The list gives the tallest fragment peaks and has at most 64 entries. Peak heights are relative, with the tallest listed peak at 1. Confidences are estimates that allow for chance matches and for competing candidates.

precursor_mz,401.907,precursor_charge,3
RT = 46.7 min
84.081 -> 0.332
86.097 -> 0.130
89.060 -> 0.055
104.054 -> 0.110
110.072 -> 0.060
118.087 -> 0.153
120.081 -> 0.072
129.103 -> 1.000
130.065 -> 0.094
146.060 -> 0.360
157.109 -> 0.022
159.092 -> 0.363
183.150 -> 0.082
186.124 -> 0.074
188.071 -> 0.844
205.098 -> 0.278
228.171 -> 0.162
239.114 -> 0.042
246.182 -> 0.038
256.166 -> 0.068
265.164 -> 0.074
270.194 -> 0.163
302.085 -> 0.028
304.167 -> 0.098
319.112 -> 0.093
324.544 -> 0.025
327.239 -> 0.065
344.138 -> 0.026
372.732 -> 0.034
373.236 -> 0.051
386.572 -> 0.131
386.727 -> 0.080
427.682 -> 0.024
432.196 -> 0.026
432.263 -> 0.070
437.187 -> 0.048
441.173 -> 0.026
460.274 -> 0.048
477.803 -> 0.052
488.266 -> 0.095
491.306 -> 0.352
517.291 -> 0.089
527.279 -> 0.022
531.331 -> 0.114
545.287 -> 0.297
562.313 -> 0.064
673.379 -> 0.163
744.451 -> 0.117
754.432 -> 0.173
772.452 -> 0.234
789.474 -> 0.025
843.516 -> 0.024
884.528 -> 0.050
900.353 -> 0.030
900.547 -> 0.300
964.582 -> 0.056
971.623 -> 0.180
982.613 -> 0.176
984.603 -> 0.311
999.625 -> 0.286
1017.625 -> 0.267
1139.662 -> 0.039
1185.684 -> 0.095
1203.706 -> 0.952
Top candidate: RLMSGKVKVW (prob. 99%)
Theoretical neutral mass: 1202.6958 Da; Matched intensity: 49%
Fragment matches: Imm-K-17 = 84.081, Imm-L/I = 86.097, Imm-M = 104.054, Imm-W = 159.092, y(1) = 205.098, b(2) = 270.194, y(2) = 304.167, internal-VKV = 327.239, a(3) = 373.236, b(7)(2+) = 386.727, y(3) = 432.263, a(4) = 460.274, b(4) = 488.266, b(9)-18(2+) = 491.306, a(5) = 517.291, b(5)-18 = 527.279, y(4) = 531.331, b(5) = 545.287, b(6) = 673.379, b(7) = 772.452, b(8) = 900.547, a(9) = 971.623, b(9) = 999.625, parent = 1203.706

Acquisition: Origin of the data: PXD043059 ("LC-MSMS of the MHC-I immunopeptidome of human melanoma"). The origin of the sample is Homo sapiens. Conditions of this sample: extract: MHC class I immunoprecipitated peptides. Protease digestion: not performed. Instrument for these spectra: orbitrap.